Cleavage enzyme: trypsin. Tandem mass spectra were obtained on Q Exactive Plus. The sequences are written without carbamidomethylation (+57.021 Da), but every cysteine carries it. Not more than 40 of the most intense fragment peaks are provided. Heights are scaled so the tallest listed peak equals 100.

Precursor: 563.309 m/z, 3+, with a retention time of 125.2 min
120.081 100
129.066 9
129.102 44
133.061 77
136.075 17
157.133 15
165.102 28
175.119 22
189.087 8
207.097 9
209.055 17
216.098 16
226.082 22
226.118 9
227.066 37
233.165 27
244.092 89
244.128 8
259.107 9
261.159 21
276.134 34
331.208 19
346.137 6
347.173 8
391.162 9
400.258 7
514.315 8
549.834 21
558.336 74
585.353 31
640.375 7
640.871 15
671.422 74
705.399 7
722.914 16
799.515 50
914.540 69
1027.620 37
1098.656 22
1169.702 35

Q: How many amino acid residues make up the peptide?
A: The peptide is 15 residues long.

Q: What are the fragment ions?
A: y1+ at 175.119, y3+ at 331.208, y5+ at 558.336, y6+ at 671.422, y7+ at 799.515, y7++ at 400.258, y8+ at 914.540, y9+ at 1027.620, y9++ at 514.315, y10+ at 1098.656, y10++ at 549.834, y11+ at 1169.702, y11++ at 585.353, y13++ at 722.914, b2+ at 244.092, b3+ at 391.162, y12-H2O++ at 640.375, y12-NH3++ at 640.871, b2-H2O+ at 226.082, b2-NH3+ at 227.066, a2+ at 216.098, internal DK at 244.128, internal QF at 276.134, internal FQA at 347.173, Imm-F at 120.081

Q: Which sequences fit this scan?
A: DQFQAALDKINIGVR (near certain, 99%)